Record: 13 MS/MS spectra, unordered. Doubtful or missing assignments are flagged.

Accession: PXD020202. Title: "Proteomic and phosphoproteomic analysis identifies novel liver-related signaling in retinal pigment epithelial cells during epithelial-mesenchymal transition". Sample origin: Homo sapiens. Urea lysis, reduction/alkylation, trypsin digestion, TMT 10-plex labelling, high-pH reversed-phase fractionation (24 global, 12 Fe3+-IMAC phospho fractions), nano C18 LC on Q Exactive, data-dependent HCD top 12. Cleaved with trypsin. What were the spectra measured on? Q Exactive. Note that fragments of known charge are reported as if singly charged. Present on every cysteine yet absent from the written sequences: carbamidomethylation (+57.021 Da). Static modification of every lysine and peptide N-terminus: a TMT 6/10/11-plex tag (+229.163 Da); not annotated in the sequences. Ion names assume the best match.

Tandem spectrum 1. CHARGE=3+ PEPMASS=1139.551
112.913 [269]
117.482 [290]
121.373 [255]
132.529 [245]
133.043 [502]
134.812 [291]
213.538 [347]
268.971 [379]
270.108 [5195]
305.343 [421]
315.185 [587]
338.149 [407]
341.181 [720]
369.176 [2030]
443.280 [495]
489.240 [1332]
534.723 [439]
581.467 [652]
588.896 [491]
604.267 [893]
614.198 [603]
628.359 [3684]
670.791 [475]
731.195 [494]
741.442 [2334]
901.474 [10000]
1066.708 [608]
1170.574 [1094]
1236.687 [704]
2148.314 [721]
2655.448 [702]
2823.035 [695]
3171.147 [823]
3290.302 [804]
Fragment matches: 489.240 -> y4 | 604.267 -> y5 | 443.280 -> b3 | 628.359 -> b5 | 741.442 -> b6 | 901.474 -> b7 | 1170.574 -> b10 | 270.108 -> internal PGD | 369.176 -> internal PGDV | 133.043 -> C(cam) immonium
Leading candidate: AAAANLCPGDVILAIDGFGTESMTHADAQDR
Conf.: low, 60%
Close rivals: none close

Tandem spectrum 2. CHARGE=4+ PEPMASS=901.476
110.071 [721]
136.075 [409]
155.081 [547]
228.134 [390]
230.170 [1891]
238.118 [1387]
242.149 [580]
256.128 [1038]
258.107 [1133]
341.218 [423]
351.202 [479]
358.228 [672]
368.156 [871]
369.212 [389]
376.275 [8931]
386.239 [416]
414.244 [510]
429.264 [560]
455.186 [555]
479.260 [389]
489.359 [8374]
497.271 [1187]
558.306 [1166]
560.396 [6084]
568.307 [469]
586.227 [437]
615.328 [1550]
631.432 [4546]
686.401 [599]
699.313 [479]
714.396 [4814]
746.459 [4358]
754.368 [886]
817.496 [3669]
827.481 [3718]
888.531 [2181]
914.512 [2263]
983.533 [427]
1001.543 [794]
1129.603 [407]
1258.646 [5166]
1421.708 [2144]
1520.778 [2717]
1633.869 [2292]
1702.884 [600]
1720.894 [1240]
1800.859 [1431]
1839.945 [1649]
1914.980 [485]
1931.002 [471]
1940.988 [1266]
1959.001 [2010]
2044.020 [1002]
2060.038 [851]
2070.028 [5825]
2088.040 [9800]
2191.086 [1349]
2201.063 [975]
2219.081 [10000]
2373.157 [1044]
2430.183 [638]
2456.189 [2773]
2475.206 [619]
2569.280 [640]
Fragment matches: 376.275 -> y1 | 489.359 -> y2 | 560.396 -> y3 | 631.432 -> y4 | 746.459 -> y5 | 817.496 -> y6 | 888.531 -> y7 | 358.228 -> b1 | 429.264 -> b2 | 558.306 -> b3 | 615.328 -> b4 | 714.396 -> b5 | 827.481 -> b6 | 914.512 -> b7 | 1001.543 -> b8 | 1129.603 -> b9 | 1258.646 -> b10 | 1421.708 -> b11 | 1520.778 -> b12 | 1633.869 -> b13 | 1720.894 -> b14 | 1959.001 -> b16 | 2088.040 -> b17 | 2219.081 -> b18 | 2373.157 -> b20 | 983.533 -> b8-H2O | 1702.884 -> b14-H2O | 1839.945 -> b15-H2O | 1940.988 -> b16-H2O | 2070.028 -> b17-H2O | 2201.063 -> b18-H2O | 2456.189 -> b21-H2O | 2569.280 -> b22-H2O | 686.401 -> a5 | 1931.002 -> a16 | 2060.038 -> a17 | 2191.086 -> a18 | 155.081 -> internal PG | 238.118 -> internal PGT-H2O | 242.149 -> internal LQ | 256.128 -> internal PGT | 258.107 -> internal QE | 368.156 -> internal HTE | 369.212 -> internal PGTL | 455.186 -> internal SHTE | 497.271 -> internal PGTLQ | 568.307 -> internal PGTLQA | 110.071 -> H immonium | 136.075 -> Y immonium | 230.170 -> cleaved tag
Leading candidate: QAEGVLSSQEYVLSHTEMPGTLQAADAAIK
Conf.: very high, 99%
Close rivals: none close
Theoretical neutral mass: 3601.8704 Da
Residues whose order the peaks leave open: H15-T16, P19-G20, T21-Q23

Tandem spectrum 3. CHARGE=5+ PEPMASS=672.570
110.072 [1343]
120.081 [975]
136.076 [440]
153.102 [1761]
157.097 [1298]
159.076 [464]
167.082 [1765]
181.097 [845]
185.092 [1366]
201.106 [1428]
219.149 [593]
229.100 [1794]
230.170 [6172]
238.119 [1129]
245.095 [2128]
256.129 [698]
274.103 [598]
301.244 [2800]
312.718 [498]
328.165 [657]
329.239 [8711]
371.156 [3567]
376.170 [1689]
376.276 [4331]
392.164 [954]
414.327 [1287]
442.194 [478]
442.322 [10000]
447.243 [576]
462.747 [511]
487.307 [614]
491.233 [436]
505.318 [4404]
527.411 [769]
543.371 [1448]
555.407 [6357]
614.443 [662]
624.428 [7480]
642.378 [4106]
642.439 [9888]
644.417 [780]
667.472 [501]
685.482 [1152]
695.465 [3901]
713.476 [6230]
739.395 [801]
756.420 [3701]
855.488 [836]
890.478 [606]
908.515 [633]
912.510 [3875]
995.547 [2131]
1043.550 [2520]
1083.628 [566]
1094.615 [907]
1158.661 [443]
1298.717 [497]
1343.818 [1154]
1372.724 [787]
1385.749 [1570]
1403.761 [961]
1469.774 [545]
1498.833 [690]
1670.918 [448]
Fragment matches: 376.276 -> y1 | 890.478 -> y6 | 1372.724 -> y24^2+ | 908.515 -> b7 | 1158.661 -> b9 | 1403.761 -> b12 | 1670.918 -> b15 | 1298.717 -> b11-H2O | 1385.749 -> b12-H2O | 1498.833 -> b13-H2O | 110.072 -> H immonium | 230.170 -> cleaved tag
Leading candidate: QVASHVGLHSASIPGILALDLCPSDTNK
Conf.: high, 90%
Close rivals: none close
Theoretical neutral mass: 3357.8121 Da
Residues whose order the peaks leave open: Q1-S4, H5-G7, L8-H9, S10-S12, I13-G15, I16-C22, P23-N27

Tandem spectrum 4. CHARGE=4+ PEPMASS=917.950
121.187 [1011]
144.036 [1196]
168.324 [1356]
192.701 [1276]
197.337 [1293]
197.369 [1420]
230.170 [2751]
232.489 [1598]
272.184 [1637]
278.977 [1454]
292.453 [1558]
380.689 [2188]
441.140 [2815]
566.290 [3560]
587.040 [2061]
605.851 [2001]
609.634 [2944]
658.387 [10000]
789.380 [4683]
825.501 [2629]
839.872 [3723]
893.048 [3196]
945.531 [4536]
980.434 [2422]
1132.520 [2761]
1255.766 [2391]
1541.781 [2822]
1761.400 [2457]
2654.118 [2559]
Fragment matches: 658.387 -> y6 | 945.531 -> y9 | 789.380 -> b5 | 1132.520 -> b8 | 839.872 -> b12^2+ | 230.170 -> cleaved tag
Leading candidate: SDDELLDDFFHDQSTATSQAGTLSSIPTALTR
Conf.: low, 60%
Close rivals: none close

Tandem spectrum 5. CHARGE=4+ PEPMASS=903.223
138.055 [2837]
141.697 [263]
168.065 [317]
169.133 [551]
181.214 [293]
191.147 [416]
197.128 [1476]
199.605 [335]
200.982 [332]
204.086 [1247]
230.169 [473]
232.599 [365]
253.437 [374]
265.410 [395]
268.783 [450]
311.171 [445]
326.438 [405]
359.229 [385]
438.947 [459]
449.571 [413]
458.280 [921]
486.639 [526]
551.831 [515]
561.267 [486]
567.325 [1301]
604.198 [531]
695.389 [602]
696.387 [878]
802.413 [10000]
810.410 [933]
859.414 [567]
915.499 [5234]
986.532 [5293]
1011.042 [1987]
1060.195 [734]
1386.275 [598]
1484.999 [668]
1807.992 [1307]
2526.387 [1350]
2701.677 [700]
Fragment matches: 567.325 -> y5 | 695.389 -> y7 | 810.410 -> y8 | 1807.992 -> y15 | 458.280 -> b2 | 802.413 -> b5 | 915.499 -> b6 | 986.532 -> b7 | 311.171 -> y6-NH3^2+ | 2526.387 -> y22-H3PO4 | 169.133 -> internal PV-CO | 197.128 -> internal PV | 230.169 -> cleaved tag
Leading candidate: LDETNLAPVLQS[+79.9663]PDGNWVALKDGAPPPTR
Conf.: high, 90%
Close rivals: none close
Theoretical neutral mass: 3608.8646 Da
Residues whose order the peaks leave open: L1-D2, E3-N5, P8-D14, G15-K21, G23-A24, P25-R29

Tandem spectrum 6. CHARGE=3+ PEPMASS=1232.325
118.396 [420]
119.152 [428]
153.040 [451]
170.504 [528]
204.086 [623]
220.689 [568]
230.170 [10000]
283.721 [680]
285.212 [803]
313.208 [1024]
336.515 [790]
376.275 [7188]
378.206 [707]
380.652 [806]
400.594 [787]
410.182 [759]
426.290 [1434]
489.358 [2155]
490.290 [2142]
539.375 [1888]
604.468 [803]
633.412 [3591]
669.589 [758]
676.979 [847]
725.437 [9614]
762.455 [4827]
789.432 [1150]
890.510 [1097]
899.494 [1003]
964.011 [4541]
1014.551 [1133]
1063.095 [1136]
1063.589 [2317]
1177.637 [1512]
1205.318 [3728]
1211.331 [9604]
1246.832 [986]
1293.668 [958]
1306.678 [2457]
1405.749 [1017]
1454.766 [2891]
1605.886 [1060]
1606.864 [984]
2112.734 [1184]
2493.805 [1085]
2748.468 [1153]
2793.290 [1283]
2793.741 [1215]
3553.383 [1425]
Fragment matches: 376.275 -> y1 | 489.358 -> y2 | 633.412 -> y4 | 762.455 -> y5 | 890.510 -> y6 | 1177.637 -> y8 | 1306.678 -> y9 | 1405.749 -> y10 | 490.290 -> b2 | 789.432 -> b5 | 426.290 -> b2-CH4SO | 539.375 -> b3-CH4SO | 725.437 -> b5-CH4SO | 230.170 -> cleaved tag
Leading candidate: M[+15.9949]LLADQGQSWKEEVVTVETWQEGSLK
Conf.: high, 90%
Close rivals: none close
Theoretical neutral mass: 3693.9532 Da
Residues whose order the peaks leave open: M1-L2, L3-D5, Q6-T16, T19-W20, G23-S24

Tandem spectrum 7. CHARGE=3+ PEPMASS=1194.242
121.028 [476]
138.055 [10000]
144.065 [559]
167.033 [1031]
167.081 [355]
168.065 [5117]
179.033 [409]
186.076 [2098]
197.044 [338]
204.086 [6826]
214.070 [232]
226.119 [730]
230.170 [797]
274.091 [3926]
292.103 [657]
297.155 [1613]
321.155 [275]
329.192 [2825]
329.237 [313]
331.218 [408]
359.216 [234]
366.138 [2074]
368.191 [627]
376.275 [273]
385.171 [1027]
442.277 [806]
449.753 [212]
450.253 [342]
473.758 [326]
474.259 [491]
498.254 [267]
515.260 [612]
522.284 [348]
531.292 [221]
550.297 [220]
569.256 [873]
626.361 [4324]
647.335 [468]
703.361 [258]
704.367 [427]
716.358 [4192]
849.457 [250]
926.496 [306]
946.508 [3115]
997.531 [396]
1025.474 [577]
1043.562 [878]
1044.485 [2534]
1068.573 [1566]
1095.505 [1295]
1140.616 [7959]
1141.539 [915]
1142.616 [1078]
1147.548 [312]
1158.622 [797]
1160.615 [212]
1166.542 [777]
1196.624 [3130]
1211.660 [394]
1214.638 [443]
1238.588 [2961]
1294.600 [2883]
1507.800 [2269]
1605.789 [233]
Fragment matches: 329.192 -> y3 | 442.277 -> y4 | 626.361 -> y6 | 1044.485 -> y10 | 1141.539 -> y11 | 1238.588 -> y12 | 1605.789 -> y16 | 331.218 -> b1 | 647.335 -> b4 | 1095.505 -> b8 | 1166.542 -> b9 | 1294.600 -> b10 | 849.457 -> y9-H3PO4 | 946.508 -> y10-H3PO4 | 473.758 -> y10-H3PO4^2+ | 1043.562 -> y11-H3PO4 | 522.284 -> y11-H3PO4^2+ | 1140.616 -> y12-H3PO4 | 1211.660 -> y13-H3PO4 | 1507.800 -> y16-H3PO4 | 716.358 -> b5-H3PO4 | 926.496 -> b7-H3PO4 | 997.531 -> b8-H3PO4 | 1068.573 -> b9-H3PO4 | 1196.624 -> b10-H3PO4 | 226.119 -> internal QP | 297.155 -> internal AQP | 368.191 -> internal AAQP | 385.171 -> internal PSAE | 498.254 -> internal PSAEL | 569.256 -> internal PSPSAE | 230.170 -> cleaved tag
Leading candidate: TVCGS[+79.9663]PLAAQPSPSAELPQAAPPPPGS[+79.9663]PSLPGR
Conf.: very high, 98%
Close rivals: none close
Theoretical neutral mass: 3579.7037 Da
Residues whose order the peaks leave open: V2-G4, S5-A8, P11-L17, P18-A21, P24-S27, P28-S29, P31-R33

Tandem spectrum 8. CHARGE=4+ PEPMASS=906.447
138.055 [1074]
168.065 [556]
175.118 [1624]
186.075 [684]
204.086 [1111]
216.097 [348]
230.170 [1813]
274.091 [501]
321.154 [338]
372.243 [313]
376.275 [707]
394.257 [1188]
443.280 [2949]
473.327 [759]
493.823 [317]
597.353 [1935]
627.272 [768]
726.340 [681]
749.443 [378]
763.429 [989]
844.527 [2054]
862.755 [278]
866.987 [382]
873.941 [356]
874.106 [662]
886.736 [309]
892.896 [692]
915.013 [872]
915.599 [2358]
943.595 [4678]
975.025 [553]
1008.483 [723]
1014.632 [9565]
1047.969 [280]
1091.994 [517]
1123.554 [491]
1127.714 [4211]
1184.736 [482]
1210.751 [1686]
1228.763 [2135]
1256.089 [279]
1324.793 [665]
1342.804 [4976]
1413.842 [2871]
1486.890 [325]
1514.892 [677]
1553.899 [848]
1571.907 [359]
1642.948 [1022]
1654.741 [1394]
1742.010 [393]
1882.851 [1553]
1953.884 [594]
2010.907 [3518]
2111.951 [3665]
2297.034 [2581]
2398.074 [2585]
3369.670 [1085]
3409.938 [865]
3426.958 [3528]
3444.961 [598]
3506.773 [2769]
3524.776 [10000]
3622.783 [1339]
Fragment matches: 175.118 -> y1 | 627.272 -> y5 | 726.340 -> y6 | 394.257 -> b3^2+ | 844.527 -> b4 | 943.595 -> b5 | 1014.632 -> b6 | 1127.714 -> b7 | 1228.763 -> b8 | 1342.804 -> b9 | 1413.842 -> b10 | 1514.892 -> b11 | 1571.907 -> b12 | 1642.948 -> b13 | 1742.010 -> b14 | 1008.483 -> y9-H3PO4 | 1654.741 -> y16-H3PO4 | 1882.851 -> y18-H3PO4 | 1953.884 -> y19-H3PO4 | 2010.907 -> y20-H3PO4 | 2111.951 -> y21-H3PO4 | 1091.994 -> y22-H3PO4^2+ | 2297.034 -> y23-H3PO4 | 2398.074 -> y24-H3PO4 | 1256.089 -> y25-H3PO4^2+ | 1210.751 -> b8-H2O | 1324.793 -> b9-H2O | 1553.899 -> b12-H2O | 915.599 -> a5 | 1486.890 -> a11 | 3622.783 -> precursor | 216.097 -> internal TN | 230.170 -> cleaved tag
Leading candidate: KAEGVALTNATGAVESTSQAGDRGS[+79.9663]VSSYDR
Conf.: moderate, 80%
Close rivals: KAEGVALTNATGAVES[+79.9663]TSQAGDRGSVSSYDR, very low, 5%; KAEGVALTNATGAVESTS[+79.9663]QAGDRGSVSSYDR, very low, 5%; KAEGVALTNATGAVEST[+79.9663]SQAGDRGSVSSYDR, very low, 5%
Positional isomers that this scan does not fully resolve.

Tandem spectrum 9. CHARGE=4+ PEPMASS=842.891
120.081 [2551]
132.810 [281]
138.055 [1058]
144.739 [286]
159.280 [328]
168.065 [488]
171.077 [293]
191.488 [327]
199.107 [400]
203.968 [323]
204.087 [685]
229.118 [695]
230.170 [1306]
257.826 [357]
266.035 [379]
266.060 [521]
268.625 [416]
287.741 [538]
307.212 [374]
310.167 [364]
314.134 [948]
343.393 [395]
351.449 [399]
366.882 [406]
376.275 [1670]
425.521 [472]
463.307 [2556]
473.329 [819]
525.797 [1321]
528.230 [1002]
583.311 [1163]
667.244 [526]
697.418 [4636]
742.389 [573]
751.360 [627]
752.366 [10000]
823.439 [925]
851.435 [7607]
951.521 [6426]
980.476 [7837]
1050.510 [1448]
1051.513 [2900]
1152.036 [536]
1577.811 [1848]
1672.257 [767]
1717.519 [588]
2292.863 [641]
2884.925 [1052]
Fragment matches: 376.275 -> y1 | 463.307 -> y2 | 697.418 -> y4 | 752.366 -> b4 | 851.435 -> b5 | 980.476 -> b6 | 1051.513 -> b7 | 951.521 -> y8-H3PO4 | 525.797 -> y9-H3PO4^2+ | 583.311 -> y10-H3PO4^2+ | 1577.811 -> y14-H3PO4 | 823.439 -> a5 | 229.118 -> internal EV | 314.134 -> internal PES | 528.230 -> internal PESVD | 120.081 -> F immonium | 230.170 -> cleaved tag
Leading candidate: ETYEVEASTFCFPESVDVGGAS[+79.9663]PHSK
Conf.: high, 90%
Close rivals: none close
Theoretical neutral mass: 3367.5362 Da
Residues whose order the peaks leave open: E1-E4, S8-S22, P23-H24

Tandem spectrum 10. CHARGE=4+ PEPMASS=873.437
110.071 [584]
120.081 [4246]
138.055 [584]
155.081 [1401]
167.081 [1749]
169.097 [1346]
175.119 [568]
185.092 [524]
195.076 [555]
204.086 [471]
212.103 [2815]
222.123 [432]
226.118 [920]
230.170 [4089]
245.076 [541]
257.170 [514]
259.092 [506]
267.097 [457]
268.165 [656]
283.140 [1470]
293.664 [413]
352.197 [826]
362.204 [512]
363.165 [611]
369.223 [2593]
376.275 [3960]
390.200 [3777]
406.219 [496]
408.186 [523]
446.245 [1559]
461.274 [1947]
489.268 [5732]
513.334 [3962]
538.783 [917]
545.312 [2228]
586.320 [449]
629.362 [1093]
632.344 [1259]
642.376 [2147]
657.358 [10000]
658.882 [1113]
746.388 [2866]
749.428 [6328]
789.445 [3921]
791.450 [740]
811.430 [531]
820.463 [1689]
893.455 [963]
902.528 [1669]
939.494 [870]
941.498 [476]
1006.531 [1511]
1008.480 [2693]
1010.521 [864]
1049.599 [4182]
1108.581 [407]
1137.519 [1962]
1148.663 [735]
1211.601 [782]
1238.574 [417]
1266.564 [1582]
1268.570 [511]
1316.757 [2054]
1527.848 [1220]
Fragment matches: 376.275 -> y1 | 513.334 -> y2 | 257.170 -> y2^2+ | 642.376 -> y3 | 789.445 -> y4 | 902.528 -> y5 | 1049.599 -> y6 | 1148.663 -> y7 | 1316.757 -> y9 | 658.882 -> y9^2+ | 1527.848 -> y11 | 390.200 -> b1 | 489.268 -> b2 | 586.320 -> b3 | 657.358 -> b4 | 811.430 -> b6 | 939.494 -> b8 | 1010.521 -> b9 | 1211.601 -> b12 | 362.204 -> a1 | 461.274 -> a2 | 629.362 -> a4 | 155.081 -> internal PG | 167.081 -> internal PS-H2O | 169.097 -> internal PA | 185.092 -> internal PS | 212.103 -> internal PN | 226.118 -> internal QP | 268.165 -> internal VPA | 283.140 -> internal NPA | 110.071 -> H immonium | 120.081 -> F immonium | 230.170 -> cleaved tag
Leading candidate: CVPAPGAGASGGTS[+79.9663]PSATQPNPAVFIFEHK
Conf.: moderate, 80%
Close rivals: CVPAPGAGASGGT[+79.9663]SPSATQPNPAVFIFEHK, very low, 5%
Positional isomers that this scan does not fully resolve.

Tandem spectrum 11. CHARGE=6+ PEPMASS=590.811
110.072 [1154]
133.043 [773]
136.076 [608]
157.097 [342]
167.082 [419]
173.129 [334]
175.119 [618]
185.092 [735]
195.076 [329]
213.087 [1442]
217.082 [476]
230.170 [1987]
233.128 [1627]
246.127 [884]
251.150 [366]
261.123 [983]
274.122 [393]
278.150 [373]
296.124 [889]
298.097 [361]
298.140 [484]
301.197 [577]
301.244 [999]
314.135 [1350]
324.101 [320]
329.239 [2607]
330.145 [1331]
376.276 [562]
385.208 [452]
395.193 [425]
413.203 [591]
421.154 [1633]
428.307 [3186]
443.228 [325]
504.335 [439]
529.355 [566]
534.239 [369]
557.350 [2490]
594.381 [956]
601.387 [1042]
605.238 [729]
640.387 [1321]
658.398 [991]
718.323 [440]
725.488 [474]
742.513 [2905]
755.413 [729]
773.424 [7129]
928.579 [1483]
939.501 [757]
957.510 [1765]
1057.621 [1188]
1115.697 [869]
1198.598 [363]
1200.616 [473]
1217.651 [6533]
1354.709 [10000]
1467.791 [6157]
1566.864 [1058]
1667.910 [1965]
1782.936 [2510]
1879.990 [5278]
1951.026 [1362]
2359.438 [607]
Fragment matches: 175.119 -> y1 | 742.513 -> y4 | 928.579 -> y6 | 1057.621 -> y7 | 1217.651 -> y8 | 1354.709 -> y9 | 1467.791 -> y10 | 1566.864 -> y11 | 1667.910 -> y12 | 1782.936 -> y13 | 1879.990 -> y14 | 1951.026 -> y15 | 329.239 -> b1 | 428.307 -> b2 | 557.350 -> b3 | 658.398 -> b4 | 773.424 -> b5 | 957.510 -> b7 | 725.488 -> y4-NH3 | 1200.616 -> y8-NH3 | 640.387 -> b4-H2O | 755.413 -> b5-H2O | 939.501 -> b7-H2O | 301.244 -> a1 | 529.355 -> a3 | 157.097 -> internal PS-CO | 167.082 -> internal PS-H2O | 185.092 -> internal PS | 213.087 -> internal DP | 217.082 -> internal TD | 233.128 -> internal PY-CO | 246.127 -> internal CI-CO | 251.150 -> internal IH | 261.123 -> internal PY | 274.122 -> internal CI | 296.124 -> internal TDP-H2O | 298.097 -> internal HC | 314.135 -> internal TDP | 324.101 -> internal YC | 413.203 -> internal PDTV | 421.154 -> internal PYC | 534.239 -> internal PYCI | 605.238 -> internal PSPYC | 718.323 -> internal PSPYCI | 110.072 -> H immonium | 133.043 -> C(cam) immonium | 136.076 -> Y immonium | 230.170 -> cleaved tag
Leading candidate: VVETDPSPYCIVAPDTVIHCEGEPIKR
Conf.: very high, 99%
Close rivals: none close
Theoretical neutral mass: 3538.8206 Da
Residues whose order the peaks leave open: P6-S7, P8-V12, G22-E23, P24-K26

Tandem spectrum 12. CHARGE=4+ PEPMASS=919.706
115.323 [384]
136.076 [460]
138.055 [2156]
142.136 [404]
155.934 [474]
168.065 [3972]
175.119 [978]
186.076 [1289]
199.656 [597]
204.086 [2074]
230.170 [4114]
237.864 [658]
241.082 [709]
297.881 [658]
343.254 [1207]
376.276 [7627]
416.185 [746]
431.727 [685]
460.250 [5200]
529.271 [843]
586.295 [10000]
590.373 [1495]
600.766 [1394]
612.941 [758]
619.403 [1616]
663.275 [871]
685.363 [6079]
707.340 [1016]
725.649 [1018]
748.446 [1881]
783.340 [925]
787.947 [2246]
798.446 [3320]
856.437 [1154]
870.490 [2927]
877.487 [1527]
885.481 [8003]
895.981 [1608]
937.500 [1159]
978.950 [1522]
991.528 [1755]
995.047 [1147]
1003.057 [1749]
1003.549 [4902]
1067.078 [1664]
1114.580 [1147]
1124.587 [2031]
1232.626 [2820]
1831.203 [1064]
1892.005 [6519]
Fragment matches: 175.119 -> y1 | 460.250 -> y4 | 783.340 -> y7 | 343.254 -> b1 | 619.403 -> b3 | 748.446 -> b4 | 877.487 -> b5 | 991.528 -> b6 | 787.947 -> b9^2+ | 895.981 -> b11^2+ | 1892.005 -> b12 | 1003.057 -> b13^2+ | 1067.078 -> b14^2+ | 1124.587 -> b15^2+ | 1232.626 -> b17^2+ | 529.271 -> y5-H3PO4 | 586.295 -> y6-H3PO4 | 685.363 -> y7-H3PO4 | 798.446 -> y8-H3PO4 | 885.481 -> y9-H3PO4 | 1114.580 -> y11-H3PO4 | 937.500 -> b12-H2O^2+ | 136.076 -> Y immonium | 230.170 -> cleaved tag
Leading candidate: IYLEENPEKSETIQDTDTQSLVGS[+79.9663]PSTR
Conf.: very high, 99%
Close rivals: none close
Theoretical neutral mass: 3674.7970 Da
Residues whose order the peaks leave open: Y2-L3, P7-K9, S10-E11, T16-D17, T18-L21, V22-S24, P25-T27

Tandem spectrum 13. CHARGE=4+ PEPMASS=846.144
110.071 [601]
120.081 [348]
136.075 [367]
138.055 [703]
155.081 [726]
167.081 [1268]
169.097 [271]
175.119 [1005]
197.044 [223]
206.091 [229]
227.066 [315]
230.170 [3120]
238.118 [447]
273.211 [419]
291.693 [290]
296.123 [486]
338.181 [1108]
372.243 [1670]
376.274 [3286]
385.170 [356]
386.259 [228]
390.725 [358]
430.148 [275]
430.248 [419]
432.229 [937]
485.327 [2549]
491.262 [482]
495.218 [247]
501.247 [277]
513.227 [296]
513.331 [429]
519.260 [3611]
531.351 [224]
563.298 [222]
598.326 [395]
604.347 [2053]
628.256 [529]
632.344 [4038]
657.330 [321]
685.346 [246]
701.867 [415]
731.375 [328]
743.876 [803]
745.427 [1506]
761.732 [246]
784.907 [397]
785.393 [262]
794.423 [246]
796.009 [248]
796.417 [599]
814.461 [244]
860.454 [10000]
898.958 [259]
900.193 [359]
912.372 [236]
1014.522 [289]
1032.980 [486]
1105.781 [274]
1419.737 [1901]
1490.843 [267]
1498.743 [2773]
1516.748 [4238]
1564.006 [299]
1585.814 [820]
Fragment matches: 175.119 -> y1 | 338.181 -> y2 | 432.229 -> b2 | 519.260 -> b3 | 632.344 -> b4 | 745.427 -> b5 | 860.454 -> b6 | 1014.522 -> b8 | 1419.737 -> y10-H3PO4 | 501.247 -> b3-H2O | 491.262 -> a3 | 604.347 -> a4 | 155.081 -> internal PG | 385.170 -> internal PGTE | 513.227 -> internal PGTEQ | 628.256 -> internal PGTEQD | 136.075 -> Y immonium | 230.170 -> cleaved tag
Leading candidate: DSSIIDPGTEQDLPS[+79.9663]PENSS[+79.9663]VKEYR
Conf.: low, 40%
Close rivals: DSSIIDPGTEQDLPS[+79.9663]PENS[+79.9663]SVKEYR, very low, 30%; DSSIIDPGT[+79.9663]EQDLPSPENSS[+79.9663]VKEYR, very low, 10%; DSSIIDPGT[+79.9663]EQDLPSPENS[+79.9663]SVKEYR, very low, 5%
Positional isomers that this scan does not fully resolve.